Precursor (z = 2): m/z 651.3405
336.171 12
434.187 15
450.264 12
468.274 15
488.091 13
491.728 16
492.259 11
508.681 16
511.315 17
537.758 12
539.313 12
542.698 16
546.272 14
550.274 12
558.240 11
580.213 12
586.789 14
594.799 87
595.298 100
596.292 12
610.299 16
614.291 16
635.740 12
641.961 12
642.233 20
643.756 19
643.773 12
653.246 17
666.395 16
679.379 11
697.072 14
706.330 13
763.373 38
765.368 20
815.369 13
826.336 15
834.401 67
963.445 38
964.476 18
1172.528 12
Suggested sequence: LPKEAGMETAVR
How sure: 90%
Elemental formula: C55H96N16O18S; Calculated mass: 1300.6809 Da; Mass error: -11.1 ppm; Backbone bonds with an ion: 5 of 11; Precursor neutral mass: 1300.666 Da; Residues whose order the peaks leave open: G6-R12
Interpreted peaks: [(595.298, "y11++ isotope"), (594.799, "y11++"), (834.401, "y8"), (763.373, "y7"), (963.445, "y9"), (511.315, "a5"), (614.291, "internal PKEAGM"), (468.274, "b4"), (546.272, "y10++"), (450.264, "b4-H2O"), (539.313, "b5"), (537.758, "y10-NH3++")]

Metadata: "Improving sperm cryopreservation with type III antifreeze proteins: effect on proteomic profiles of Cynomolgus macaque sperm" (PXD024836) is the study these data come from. The sample: organism: Macaca fascicularis; material: sperm. Digestion: trypsin. The mass spectrometer used for acquisition was timsTOF Pro.